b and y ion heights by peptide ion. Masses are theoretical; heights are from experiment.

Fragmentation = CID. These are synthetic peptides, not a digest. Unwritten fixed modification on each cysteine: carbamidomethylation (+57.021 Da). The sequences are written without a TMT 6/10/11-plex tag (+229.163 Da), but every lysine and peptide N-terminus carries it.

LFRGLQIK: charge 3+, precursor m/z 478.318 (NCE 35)
188.642 | 2 [y1++]
245.184 | 2 [y2++]
323.716 | 36 [b3++]
343.254 | 29 [b1+]
352.226 | 7 [b4++]
365.755 | 5 [y4++]
376.276 | 100 [y1+]
408.768 | 7 [b5++]
489.360 | 72 [y2+]
490.323 | 29 [b2+]
529.340 | 19 [b7++]
545.850 | 20 [y7++]
617.418 | 27 [y3+]
646.424 | 1 [b3+]
730.502 | 4 [y4+]
787.524 | 19 [y5+]
816.529 | 2 [b5+]
944.588 | 4 [b6+]
1057.672 | 3 [b7+]

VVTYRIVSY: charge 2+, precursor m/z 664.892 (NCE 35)
269.113 | 12 [y2+]
329.239 | 39 [b1+]
400.719 | 4 [y6++]
424.763 | 57 [b5++]
428.307 | 26 [b2+]
451.243 | 3 [y7++]
481.266 | 23 [y4+]
500.777 | 3 [y8++]
529.355 | 21 [b3+]
530.839 | 61 [b7++]
574.355 | 59 [b8++]
637.367 | 10 [y5+]
692.418 | 9 [b4+]
800.430 | 12 [y6+]
848.519 | 12 [b5+]
901.478 | 36 [y7+]
961.603 | 4 [b6+]
1000.546 | 100 [y8+]
1060.672 | 6 [b7+]
1147.704 | 1 [b8+]

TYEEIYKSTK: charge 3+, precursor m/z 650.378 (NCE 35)
331.218 | 19 [b1+]
376.276 | 33 [y1+]
461.310 | 24 [y4++]
477.323 | 25 [y2+]
494.281 | 14 [b2+]
542.842 | 62 [y5++]
564.355 | 61 [y3+]
599.384 | 67 [y6++]
623.324 | 51 [b3+]
663.905 | 53 [y7++]
693.389 | 79 [b7++]
728.427 | 46 [y8++]
736.906 | 26 [b8++]
752.366 | 54 [b4+]
787.429 | 20 [b9++]
809.958 | 100 [y9++]
865.450 | 32 [b5+]
921.613 | 11 [y4+]
1028.514 | 14 [b6+]
1084.677 | 10 [y5+]
1197.761 | 2 [y6+]
1385.772 | 1 [b7+]
1618.909 | 2 [y9+]

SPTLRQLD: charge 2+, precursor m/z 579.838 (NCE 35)
247.129 | 3 [y2+]
317.202 | 42 [b1+]
375.187 | 7 [y3+]
392.748 | 57 [b5++]
421.740 | 1 [y7++]
456.777 | 98 [b6++]
513.319 | 100 [b7++]
515.303 | 31 [b3+]
531.289 | 4 [y4+]
628.387 | 32 [b4+]
644.373 | 4 [y5+]
745.420 | 3 [y6+]
784.488 | 9 [b5+]
842.473 | 74 [y7+]
912.546 | 3 [b6+]

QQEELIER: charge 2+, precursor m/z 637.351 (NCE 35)
304.162 | 4 [y2+]
330.190 | 13 [y5++]
358.229 | 29 [b1+]
417.246 | 6 [y3+]
486.287 | 19 [b2+]
530.330 | 59 [y4+]
615.330 | 56 [b3+]
659.372 | 37 [y5+]
744.373 | 95 [b4+]
788.415 | 15 [y6+]
857.457 | 91 [b5+]
916.473 | 29 [y7+]
970.541 | 62 [b6+]
1099.583 | 100 [b7+]